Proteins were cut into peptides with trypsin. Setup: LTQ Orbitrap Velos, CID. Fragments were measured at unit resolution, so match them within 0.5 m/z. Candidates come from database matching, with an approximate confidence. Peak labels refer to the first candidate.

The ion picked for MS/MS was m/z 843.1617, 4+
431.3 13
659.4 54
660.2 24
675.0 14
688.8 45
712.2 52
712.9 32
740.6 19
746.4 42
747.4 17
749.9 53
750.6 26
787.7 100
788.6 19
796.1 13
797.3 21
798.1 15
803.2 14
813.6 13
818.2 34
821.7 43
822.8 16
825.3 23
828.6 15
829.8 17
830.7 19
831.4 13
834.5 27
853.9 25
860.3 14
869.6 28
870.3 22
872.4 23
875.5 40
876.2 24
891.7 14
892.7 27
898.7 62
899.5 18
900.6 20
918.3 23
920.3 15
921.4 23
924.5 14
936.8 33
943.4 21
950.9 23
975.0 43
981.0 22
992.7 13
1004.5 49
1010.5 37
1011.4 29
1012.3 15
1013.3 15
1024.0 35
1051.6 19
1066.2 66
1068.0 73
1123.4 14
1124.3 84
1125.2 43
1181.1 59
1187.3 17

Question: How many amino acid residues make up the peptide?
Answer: 26 residues in total.

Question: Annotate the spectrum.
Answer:
- 431.3: y4
- 659.4: y5
- 660.2: y5 M+1
- 712.2: b16+++
- 746.4: y6
- 747.4: y6 M+1
- 749.9: b17+++
- 787.7: b18+++
- 853.9: b13++
- 918.3: b14++
- 981.0: y16++ or b22+++
- 1004.5: b23+++
- 1010.5: y8
- 1011.4: y8 M+1
- 1068.0: b16++
- 1124.3: b17++

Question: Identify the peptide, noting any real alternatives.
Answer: [TMT6plex]-HDDRLNEENGALLQC[Nethylmaleimide]ALLYTSC[Nethylmaleimide]AGQR [98%]

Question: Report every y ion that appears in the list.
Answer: y4, y5, y6 and y8.

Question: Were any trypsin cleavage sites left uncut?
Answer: 1 altogether: after R4.

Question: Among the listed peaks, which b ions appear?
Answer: b13, b14, b16, b17, b18 and b23.